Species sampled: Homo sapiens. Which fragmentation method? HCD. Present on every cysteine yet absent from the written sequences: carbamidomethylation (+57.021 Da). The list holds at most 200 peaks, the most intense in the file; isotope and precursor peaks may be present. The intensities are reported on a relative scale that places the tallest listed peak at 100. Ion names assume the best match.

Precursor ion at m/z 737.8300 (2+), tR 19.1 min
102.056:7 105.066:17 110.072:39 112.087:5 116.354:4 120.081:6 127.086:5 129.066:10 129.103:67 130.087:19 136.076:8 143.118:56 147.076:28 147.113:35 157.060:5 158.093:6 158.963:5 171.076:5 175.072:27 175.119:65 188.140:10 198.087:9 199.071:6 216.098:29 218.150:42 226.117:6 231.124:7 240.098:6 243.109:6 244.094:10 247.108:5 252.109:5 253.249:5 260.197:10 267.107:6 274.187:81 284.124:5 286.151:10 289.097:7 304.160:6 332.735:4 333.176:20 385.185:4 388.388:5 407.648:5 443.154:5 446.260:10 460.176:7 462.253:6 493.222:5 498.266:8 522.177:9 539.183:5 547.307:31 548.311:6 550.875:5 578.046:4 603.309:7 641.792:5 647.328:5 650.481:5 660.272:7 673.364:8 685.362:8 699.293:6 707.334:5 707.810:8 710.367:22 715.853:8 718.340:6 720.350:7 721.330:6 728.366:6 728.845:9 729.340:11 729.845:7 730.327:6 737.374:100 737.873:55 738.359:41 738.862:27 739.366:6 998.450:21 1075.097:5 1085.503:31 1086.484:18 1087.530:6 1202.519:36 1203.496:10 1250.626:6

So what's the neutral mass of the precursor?
1473.645 Da, calculated as (m/z − 1.00728) × 2.

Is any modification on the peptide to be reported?
No modifications to list.

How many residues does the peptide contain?
Peptide length = 13 residues.

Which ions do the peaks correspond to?
* 147.11 = y1
* 218.15 = y2
* 333.18 = y3
* 446.26 = y4
* 547.31 = y5
* 710.37 = y6
* 998.45 = y8
* 1085.50 = y9
* 175.07 = b2
* 129.10 = y1-18
* 130.09 = y1-17
* 641.79 = y11-18^2
* 157.06 = b2-18
* 244.09 = b3-18
* 460.18 = b5-17
* 147.08 = a2
* 136.08 = Imm-Y
* 548.31 = y5 13C

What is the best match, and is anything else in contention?
SSSQSCQYTLDAK (confidence 99%)

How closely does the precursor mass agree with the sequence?
Since the calculated m/z is 737.8276, the error works out to +3.3 ppm.

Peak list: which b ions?
b2.

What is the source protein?
Apolipoprotein B-100 (APOB, P04114), residues 240 to 252.